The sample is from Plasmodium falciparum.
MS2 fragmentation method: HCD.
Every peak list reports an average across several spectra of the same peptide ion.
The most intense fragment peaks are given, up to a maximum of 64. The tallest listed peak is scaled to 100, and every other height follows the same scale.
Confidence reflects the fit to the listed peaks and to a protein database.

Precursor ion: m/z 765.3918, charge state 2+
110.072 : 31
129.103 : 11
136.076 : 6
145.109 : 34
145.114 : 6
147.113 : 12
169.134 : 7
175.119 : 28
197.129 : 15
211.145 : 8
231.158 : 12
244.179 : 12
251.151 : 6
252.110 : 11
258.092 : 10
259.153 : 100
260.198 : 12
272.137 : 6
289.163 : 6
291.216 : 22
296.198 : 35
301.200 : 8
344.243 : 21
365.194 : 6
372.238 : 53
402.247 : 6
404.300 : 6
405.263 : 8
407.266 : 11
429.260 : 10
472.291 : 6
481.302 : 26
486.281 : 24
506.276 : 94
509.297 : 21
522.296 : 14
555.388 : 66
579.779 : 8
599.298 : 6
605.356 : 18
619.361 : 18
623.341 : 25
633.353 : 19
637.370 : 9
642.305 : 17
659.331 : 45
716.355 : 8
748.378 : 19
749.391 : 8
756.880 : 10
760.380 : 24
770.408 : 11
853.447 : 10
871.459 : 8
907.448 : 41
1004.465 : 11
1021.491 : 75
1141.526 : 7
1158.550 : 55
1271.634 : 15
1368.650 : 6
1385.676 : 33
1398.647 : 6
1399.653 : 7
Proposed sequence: (itraq4)-NIHNFTPC(cam)LNR
Certainty: 0.99
Elemental formula: C63[13C]3H104N21[15N]O18S | Intensity explained: 57% | Bonds covered: 9 of 10
Fragment assignments: y1 at 175.12 | y2 at 289.16 | y3 at 402.25 | y5 at 659.33 | y6 at 760.38 | y7 at 907.45 | y8 at 1021.49 | y9 at 1158.55 | y9^2 at 579.78 | y10 at 1271.63 | b1 at 259.15 | b2 at 372.24 | b3 at 509.30 | b4 at 623.34 | b5 at 770.41 | b6 at 871.46 | y2-NH3 at 272.14 | y5-NH3 at 642.31 | y8-NH3 at 1004.47 | y9-NH3 at 1141.53 | b6-H2O at 853.45 | a1 at 231.16 | a2 at 344.24 | a3 at 481.30 | precursor-NH3^2 at 756.88 | int. IH at 251.15 | int. HN at 252.11 | int. PC(cam) at 258.09 | int. IHN at 365.19 | imm(H) at 110.07 | cleaved tag at 145.11